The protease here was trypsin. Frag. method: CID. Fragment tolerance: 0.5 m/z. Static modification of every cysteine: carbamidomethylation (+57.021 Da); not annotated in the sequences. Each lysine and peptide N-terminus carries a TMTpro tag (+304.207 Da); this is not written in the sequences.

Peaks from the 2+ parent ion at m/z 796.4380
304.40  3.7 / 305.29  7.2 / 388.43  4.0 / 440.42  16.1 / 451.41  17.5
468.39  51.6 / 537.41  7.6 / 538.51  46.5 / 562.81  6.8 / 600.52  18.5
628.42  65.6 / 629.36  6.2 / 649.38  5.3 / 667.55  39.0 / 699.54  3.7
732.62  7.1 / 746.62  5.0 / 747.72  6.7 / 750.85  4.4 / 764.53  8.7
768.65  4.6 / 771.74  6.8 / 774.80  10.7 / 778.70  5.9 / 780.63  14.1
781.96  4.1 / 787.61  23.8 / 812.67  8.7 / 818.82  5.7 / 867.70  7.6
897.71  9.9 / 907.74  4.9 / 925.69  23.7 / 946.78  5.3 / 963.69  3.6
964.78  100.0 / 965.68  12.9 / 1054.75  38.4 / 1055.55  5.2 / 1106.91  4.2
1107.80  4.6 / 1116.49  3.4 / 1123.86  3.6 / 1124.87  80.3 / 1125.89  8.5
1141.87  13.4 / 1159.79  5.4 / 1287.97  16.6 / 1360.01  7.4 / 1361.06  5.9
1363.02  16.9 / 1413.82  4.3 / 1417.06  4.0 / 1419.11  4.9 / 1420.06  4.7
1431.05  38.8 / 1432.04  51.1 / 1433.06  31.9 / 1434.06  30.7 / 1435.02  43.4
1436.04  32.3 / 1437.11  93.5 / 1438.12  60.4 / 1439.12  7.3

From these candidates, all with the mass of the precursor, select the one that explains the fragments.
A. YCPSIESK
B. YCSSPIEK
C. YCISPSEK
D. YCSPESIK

Answer: A
Matched b and y ions per candidate: 14 for A, 7 for B, 10 for C and 9 for D.

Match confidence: confident, 99%
Peak assignments:
y6	964.78
y7	1124.87
b2	628.42
b1	468.39
y2	538.51
y3	667.55
b6	1054.75
precursor-H2O++	787.61
b5	925.69
a2	600.52
y1	451.41
a1	440.42
y4	780.63
b7	1141.87
y6 isotope	965.68
a5	897.71
b4	812.67
y7 isotope	1125.89
y5	867.70
b2 isotope	629.36
y6-H2O	946.78
y3-H2O	649.38
b5-H2O	907.74
y7-NH3	1107.80
b7-H2O	1123.86